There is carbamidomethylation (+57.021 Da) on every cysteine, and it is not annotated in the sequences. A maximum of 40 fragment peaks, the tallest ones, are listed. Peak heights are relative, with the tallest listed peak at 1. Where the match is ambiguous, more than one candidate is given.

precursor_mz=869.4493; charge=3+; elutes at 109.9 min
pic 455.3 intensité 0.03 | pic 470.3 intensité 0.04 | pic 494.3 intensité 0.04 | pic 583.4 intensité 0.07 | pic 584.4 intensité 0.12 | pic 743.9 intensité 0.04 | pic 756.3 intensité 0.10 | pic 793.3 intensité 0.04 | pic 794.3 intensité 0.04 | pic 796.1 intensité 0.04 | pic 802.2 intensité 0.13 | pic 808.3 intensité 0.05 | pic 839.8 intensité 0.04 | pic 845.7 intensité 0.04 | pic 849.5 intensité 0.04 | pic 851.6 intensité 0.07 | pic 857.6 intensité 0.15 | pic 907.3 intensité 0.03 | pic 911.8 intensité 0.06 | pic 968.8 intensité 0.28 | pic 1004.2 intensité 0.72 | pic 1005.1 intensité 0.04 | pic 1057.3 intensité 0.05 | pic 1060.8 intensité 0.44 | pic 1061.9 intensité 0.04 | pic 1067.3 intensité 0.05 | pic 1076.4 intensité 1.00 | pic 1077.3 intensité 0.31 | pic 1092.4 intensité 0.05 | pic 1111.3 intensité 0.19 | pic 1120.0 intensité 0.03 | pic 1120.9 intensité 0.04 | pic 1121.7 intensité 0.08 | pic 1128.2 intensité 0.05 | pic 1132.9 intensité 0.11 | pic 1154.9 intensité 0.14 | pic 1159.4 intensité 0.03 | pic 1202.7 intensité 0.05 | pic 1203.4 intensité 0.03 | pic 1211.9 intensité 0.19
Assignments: [(1004.2, "y17 2+"), (1060.8, "y18 2+"), (968.8, "y16 2+"), (1211.9, "y21 2+"), (1111.3, "y19 2+"), (1154.9, "y20 2+"), (802.2, "y21-H2O 3+ or b15-H2O 2+"), (1121.7, "y9"), (470.3, "b5-NH3"), (494.3, "y4")]
Hits:
1. ALNSTIANVDEDIEK[+8.0142]LSYQPQNK[+8.0142] (0.90)
Modifications: a heavy SILAC label on K15 and a heavy SILAC label on K23 | Molecular formula: C99[13C]12H180N26[15N]4O41 | Cleavages seen: 8 of 22 | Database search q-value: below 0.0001 | Protein: Uncharacterized protein (NWMN_0369, A0A0H3K690) | Taxon: Staphylococcus aureus | Neutral mass: 2605.326 Da

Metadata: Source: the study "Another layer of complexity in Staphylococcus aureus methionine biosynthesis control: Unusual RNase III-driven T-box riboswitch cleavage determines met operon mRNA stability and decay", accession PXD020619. In terms of species, the sample is from Staphylococcus aureus subsp. aureus str. Newman. Peptides were generated by digestion with trypsin. Method used for fragmentation: CID. Expect fragment mass errors of up to 0.5 m/z.